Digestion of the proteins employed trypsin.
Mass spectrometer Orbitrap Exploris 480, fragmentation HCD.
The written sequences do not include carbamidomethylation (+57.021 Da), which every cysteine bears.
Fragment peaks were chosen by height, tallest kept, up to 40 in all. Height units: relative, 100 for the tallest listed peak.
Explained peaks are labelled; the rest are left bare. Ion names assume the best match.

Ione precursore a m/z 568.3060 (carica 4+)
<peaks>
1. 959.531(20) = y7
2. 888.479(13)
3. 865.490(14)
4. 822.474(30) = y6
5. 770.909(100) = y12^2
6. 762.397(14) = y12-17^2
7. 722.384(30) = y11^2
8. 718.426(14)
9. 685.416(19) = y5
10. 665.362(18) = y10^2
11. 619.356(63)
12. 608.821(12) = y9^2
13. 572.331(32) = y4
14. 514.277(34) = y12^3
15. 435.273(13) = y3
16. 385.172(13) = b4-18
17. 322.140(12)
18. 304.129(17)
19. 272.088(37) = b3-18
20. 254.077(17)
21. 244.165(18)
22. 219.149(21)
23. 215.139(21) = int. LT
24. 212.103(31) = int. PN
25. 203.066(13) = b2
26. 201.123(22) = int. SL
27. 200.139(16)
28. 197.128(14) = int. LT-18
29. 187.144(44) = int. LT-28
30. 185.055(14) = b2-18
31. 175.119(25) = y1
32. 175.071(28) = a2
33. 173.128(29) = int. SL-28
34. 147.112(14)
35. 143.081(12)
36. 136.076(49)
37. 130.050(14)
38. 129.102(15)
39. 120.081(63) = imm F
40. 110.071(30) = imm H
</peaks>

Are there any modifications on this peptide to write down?
No, there is none to report.

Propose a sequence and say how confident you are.
DSSLLTIPNIEQHHLHLFR (99%)

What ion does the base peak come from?
That's y12^2 at m/z 770.909, in other words the last 12 residues (PNIEQHHLHLFR), charge 2+.